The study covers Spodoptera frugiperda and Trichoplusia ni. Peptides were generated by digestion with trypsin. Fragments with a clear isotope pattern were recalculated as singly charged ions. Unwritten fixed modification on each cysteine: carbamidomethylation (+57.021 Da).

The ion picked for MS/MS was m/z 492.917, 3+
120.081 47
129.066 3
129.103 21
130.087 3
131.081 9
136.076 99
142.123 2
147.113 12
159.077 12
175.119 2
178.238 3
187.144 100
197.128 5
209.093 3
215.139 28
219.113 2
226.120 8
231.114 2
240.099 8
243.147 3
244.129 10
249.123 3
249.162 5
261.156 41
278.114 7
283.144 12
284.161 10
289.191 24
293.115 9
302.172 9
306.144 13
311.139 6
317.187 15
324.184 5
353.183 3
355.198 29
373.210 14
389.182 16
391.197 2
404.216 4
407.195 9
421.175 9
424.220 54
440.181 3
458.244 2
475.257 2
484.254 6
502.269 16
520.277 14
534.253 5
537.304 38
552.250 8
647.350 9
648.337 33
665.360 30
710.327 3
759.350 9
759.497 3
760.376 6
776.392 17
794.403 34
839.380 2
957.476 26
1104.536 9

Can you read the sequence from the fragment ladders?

The precursor at m/z 492.917, charge 3+, has a neutral mass of 1475.729 Da.

Starting from water plus a proton (19.018), the y series reads from the C-terminus:
y1 147.113: +128.095 = K
y2 261.156: +114.043 = N
y3 424.220: +163.064 = Y
y4 537.304: +113.084 = L/I
y5 665.360: +128.056 = Q
y6 794.403: +129.043 = E
y7 957.476: +163.073 = Y
y8 1104.536: +147.060 = F
How far from the last y ion to MH+? 372.20 = an open gap

The b ions, taken from the N-terminus, build up from a proton (1.007):
b2 215.139: +214.132 = perhaps L/I + T (order unknown)
b3 302.172: +87.033 = S
b4 373.210: +71.038 = A
b5 520.277: +147.067 = F

From these steps alone: [gap 214.132]SAFYEQLYNK. L stands for leucine or isoleucine, which have the same mass.

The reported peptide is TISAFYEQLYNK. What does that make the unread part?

- TI: calculated 214.132, observed 214.132
Calculated mass 1475.730 Da; observed 1475.729 Da.

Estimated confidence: 99%
Fragment annotation:
| m/z | ion |
|---|---|
| 120.081 | immonium F |
| 129.103 | y1-H2O |
| 130.087 | y1-NH3 |
| 131.081 | y2++ |
| 136.076 | immonium Y |
| 147.113 | y1 |
| 159.077 | internal SA |
| 187.144 | a2 |
| 197.128 | b2-H2O |
| 215.139 | b2 |
| 219.113 | internal AF |
| 243.147 | y2-H2O |
| 244.129 | y2-NH3 |
| 261.156 | y2 |
| 278.114 | internal YN |
| 283.144 | internal FY-CO |
| 284.161 | b3-H2O |
| 293.115 | internal YE |
| 302.172 | b3 |
| 306.144 | internal SAF |
| 311.139 | internal FY |
| 355.198 | b4-H2O |
| 373.210 | b4 |
| 391.197 | internal LYN |
| 407.195 | y3-NH3 |
| 421.175 | internal YEQ |
| 424.220 | y3 |
| 440.181 | internal FYE |
| 502.269 | b5-H2O |
| 520.277 | b5 |
| 534.253 | internal YEQL |
| 537.304 | y4 |
| 648.337 | y5-NH3 |
| 665.360 | y5 |
| 776.392 | y6-H2O |
| 794.403 | y6 |
| 957.476 | y7 |
| 1104.536 | y8 |